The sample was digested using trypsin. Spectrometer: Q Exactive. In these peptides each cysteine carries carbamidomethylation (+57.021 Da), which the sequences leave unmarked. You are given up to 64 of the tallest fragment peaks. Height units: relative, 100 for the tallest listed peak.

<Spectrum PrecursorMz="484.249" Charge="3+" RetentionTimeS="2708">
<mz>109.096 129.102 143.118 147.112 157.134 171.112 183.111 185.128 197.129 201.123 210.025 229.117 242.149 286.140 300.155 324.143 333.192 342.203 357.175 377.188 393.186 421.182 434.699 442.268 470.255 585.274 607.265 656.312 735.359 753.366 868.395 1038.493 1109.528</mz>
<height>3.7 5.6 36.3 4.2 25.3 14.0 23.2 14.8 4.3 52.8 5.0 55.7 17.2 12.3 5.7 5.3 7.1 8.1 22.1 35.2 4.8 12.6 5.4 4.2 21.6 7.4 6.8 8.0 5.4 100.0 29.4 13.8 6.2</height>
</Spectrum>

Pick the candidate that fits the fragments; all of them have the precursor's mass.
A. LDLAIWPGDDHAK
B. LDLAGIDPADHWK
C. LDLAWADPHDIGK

Result: B, LDLAGIDPADHWK.

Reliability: 99%
Identified fragments:
753.37 → y6
229.12 → b2
201.12 → a2
143.12 → GI-28 internal
377.19 → y6^2
868.40 → y7
157.13 → LA-28 internal
357.18 → DLAG internal
470.26 → b5
242.15 → LAG internal
185.13 → LA internal
171.11 → GI internal
1038.49 → y9
421.18 → PADH internal
286.14 → GID internal
342.20 → b3
656.31 → y5
585.27 → y4
333.19 → y2
607.27 → PADHW internal
1109.53 → y10
300.16 → DLA internal
129.10 → y1-18
735.36 → y6-18
434.70 → y7^2
324.14 → HW internal
442.27 → a5
147.11 → y1